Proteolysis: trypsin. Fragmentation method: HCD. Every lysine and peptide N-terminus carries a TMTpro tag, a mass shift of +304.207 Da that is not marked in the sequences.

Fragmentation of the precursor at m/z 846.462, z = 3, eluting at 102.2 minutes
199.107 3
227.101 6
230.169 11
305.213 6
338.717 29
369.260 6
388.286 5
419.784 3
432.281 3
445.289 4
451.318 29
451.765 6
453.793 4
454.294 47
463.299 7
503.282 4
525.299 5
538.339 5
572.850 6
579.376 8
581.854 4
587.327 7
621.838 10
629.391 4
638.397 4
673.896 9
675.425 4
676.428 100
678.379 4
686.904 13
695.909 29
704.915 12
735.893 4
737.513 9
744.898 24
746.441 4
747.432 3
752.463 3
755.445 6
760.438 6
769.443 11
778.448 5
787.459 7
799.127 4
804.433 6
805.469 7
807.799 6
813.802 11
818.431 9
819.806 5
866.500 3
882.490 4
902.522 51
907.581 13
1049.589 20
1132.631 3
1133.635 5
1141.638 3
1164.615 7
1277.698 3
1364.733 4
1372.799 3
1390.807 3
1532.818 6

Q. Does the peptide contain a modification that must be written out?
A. Yes, the peptide bears phosphorylation on S3.

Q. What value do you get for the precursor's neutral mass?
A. 2536.364 Da. Working: subtract the proton mass 1.00728 from the m/z, then multiply by 3.

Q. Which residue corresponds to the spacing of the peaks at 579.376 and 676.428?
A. The gap equals 97.052 and corresponds to proline (P), which has a residue mass of 97.053.

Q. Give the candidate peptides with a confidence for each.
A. KTS(ph)PASLDFPEPQK
Posterior probability: 99%

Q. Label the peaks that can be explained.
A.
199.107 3 int PE-CO
227.101 6 int PE
230.169 11 none
305.213 6 whole tag
338.717 29 y3²⁺
369.260 6 b1²⁺
388.286 5 none
419.784 3 b2²⁺
432.281 3 none
445.289 4 none
451.318 29 y1
451.765 6 y5²⁺
453.793 4 none
454.294 47 b3-H3PO4²⁺
463.299 7 none
503.282 4 b3²⁺
525.299 5 y6²⁺
538.339 5 b5-H3PO4²⁺
572.850 6 none
579.376 8 y2
581.854 4 b6-H3PO4²⁺
587.327 7 b5²⁺
621.838 10 b6-H2O²⁺
629.391 4 none
638.397 4 b7-H3PO4²⁺
673.896 9 none
675.425 4 none
676.428 100 y3
678.379 4 b7-H2O²⁺
686.904 13 none
695.909 29 b8-H3PO4²⁺
704.915 12 none
735.893 4 b8-H2O²⁺
737.513 9 b1
744.898 24 b8²⁺
746.441 4 none
747.432 3 none
752.463 3 none
755.445 6 none
760.438 6 none
769.443 11 b9-H3PO4²⁺
778.448 5 none
787.459 7 y4-H2O
799.127 4 none
804.433 6 none
805.469 7 y4
807.799 6 none
813.802 11 prec-H3PO4³⁺
818.431 9 b9²⁺
819.806 5 none
866.500 3 none
882.490 4 b11-H3PO4²⁺
902.522 51 y5
907.581 13 b3-H3PO4
1049.589 20 y6
1132.631 3 none
1133.635 5 none
1141.638 3 none
1164.615 7 y7
1277.698 3 y8
1364.733 4 y9
1372.799 3 none
1390.807 3 b8-H3PO4
1532.818 6 y11

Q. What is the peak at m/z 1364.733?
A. Ion y9 is the peak at m/z 1364.733: the last 9 residues (SLDFPEPQK), charge 1+.

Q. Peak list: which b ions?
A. b1, b2, b3, b5, b8 and b9.

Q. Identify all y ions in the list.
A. y1, y2, y3, y4, y5, y6, y7, y8, y9 and y11.